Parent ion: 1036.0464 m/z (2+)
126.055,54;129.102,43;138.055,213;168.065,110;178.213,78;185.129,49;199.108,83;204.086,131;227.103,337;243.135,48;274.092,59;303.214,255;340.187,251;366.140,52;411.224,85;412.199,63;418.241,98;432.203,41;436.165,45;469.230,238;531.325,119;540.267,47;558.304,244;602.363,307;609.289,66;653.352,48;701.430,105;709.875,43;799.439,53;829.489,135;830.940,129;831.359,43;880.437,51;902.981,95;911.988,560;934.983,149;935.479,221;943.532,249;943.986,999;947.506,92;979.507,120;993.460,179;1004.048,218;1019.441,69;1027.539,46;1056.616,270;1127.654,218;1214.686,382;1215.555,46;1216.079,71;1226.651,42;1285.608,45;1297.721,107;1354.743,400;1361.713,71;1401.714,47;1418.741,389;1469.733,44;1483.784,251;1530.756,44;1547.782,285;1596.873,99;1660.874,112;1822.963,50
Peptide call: IAPELEGM(ox)SALNQVAIDRK (prob. 0.99)
Modifications: oxidation on M8
Calculated mass: 2070.0779 Da
Bonds covered: 16 of 18
Observed mass: 2070.078 Da
Matched peaks:
- 303.214: y2+
- 418.241: y3+
- 531.325: y4+
- 602.363: y5+
- 701.430: y6+
- 829.489: y7+
- 943.532: y8+
- 1056.616: y9+
- 1127.654: y10+
- 1214.686: y11+
- 1361.713: y12+
- 1418.741: y13+
- 709.875: y13++
- 1547.782: y14+
- 1660.874: y15+
- 830.940: y15++
- 943.986: y17++
- 979.507: y18++
- 185.129: b2+
- 411.224: b4+
- 653.352: b6+
- 1469.733: b14+
- 129.102: y1-H2O+
- 1297.721: y12-CH4SO+
- 1354.743: y13-CH4SO+
- 1401.714: y13-NH3+
- 1483.784: y14-CH4SO+
- 1530.756: y14-NH3+
- 1596.873: y15-CH4SO+
- 1822.963: y17-CH4SO+
- 911.988: y17-CH4SO++
- 934.983: y17-H2O++
- 935.479: y17-NH3++
- 947.506: y18-CH4SO++
- 880.437: b9-CH4SO+
- 1004.048: precursor-CH4SO++
- 1027.539: precursor-NH3++
- 199.108: int PE-CO
- 227.103: int PE
- 243.135: int EL
- 340.187: int PEL
- 469.230: int PELE

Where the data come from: The sample was sourced from Borreliella burgdorferi. The sample: run type: fraction series; strain: B31-5A4; extract: total proteome, high pH reversed-phase fractionation; fraction: fraction 5.